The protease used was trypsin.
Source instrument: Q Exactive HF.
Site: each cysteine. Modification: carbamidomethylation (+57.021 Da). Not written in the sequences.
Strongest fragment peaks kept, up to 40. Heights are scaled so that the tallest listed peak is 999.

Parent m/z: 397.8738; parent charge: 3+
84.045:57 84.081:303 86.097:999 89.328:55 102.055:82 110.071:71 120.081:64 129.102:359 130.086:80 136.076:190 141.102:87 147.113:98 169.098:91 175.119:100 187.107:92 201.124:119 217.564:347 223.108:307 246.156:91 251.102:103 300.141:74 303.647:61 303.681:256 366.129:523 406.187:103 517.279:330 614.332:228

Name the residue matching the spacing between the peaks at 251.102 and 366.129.
The residue matching the gap of 115.027 is aspartate (D), residue mass 115.027.

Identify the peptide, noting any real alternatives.
SYDVLPPAMAK
How sure: 99%

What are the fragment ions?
{"imm L/I": 86.10, "b3": 366.13, "y1-H2O": 129.10, "y5": 517.28, "a2": 223.11, "imm K-NH3": 84.08, "y6": 614.33, "imm Y": 136.08, "y2-NH3": 201.12, "b2": 251.10, "y1": 147.11, "int. PA": 169.10, "int. PA-CO": 141.10, "y1-NH3": 130.09}

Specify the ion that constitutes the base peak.
The ion imm L/I accounts for m/z 86.097: the immonium ion of leucine or isoleucine.

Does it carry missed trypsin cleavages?
No missed cleavages.

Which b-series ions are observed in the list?
b2 and b3.